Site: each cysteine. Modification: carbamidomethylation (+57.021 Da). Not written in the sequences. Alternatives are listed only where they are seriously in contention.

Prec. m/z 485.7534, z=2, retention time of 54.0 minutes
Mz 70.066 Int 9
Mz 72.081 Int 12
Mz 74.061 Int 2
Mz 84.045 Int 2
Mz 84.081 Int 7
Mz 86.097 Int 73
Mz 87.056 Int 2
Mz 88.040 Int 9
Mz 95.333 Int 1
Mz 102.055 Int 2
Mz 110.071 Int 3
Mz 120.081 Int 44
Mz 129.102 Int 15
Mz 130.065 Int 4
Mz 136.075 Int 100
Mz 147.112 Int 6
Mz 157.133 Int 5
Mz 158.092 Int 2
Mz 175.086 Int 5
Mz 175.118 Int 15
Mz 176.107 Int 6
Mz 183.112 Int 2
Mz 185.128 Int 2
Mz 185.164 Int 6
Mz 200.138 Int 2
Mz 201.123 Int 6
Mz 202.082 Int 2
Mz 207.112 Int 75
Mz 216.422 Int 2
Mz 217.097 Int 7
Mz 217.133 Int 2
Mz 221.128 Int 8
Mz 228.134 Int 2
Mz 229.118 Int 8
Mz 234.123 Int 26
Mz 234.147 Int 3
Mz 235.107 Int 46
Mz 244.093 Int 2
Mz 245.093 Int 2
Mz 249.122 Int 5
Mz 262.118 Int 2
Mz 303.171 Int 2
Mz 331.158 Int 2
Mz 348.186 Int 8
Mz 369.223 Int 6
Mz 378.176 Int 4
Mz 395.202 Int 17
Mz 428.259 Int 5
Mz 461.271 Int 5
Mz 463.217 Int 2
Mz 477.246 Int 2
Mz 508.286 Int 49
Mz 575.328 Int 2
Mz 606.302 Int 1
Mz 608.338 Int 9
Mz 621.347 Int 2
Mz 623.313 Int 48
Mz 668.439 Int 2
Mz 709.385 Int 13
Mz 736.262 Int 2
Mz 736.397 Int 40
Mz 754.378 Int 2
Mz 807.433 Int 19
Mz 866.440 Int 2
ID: YAIDIGYR
Match confidence: 99%
Modifications: none
Calculated mass: 969.4920 Da
Precursor mass error: +0.3 ppm
Intensity explained: 68%
Backbone bonds with an ion: 6 of 7
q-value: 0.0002
Organism: Nasonia vitripennis
Precursor neutral mass: 969.492 Da
Order taken from the database: G6-Y7
Matched peaks: 175.118 is y1; 395.202 is y3; 508.286 is y4; 623.313 is y5; 736.397 is y6; 807.433 is y7; 235.107 is b2; 463.217 is b4; 158.092 is y1-NH3; 378.176 is y3-NH3; 217.097 is b2-H2O; 207.112 is a2; 157.133 is int. AI-CO; 185.128 is int. AI; 201.123 is int. ID-CO; 229.118 is int. ID; 86.097 is L/I immonium; 88.040 is D immonium; 136.075 is Y immonium

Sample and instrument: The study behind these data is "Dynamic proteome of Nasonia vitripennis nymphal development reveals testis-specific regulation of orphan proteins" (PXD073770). Derived from Nasonia vitripennis. Peptides were generated by digestion with trypsin. The spectra were recorded on Q Exactive HF.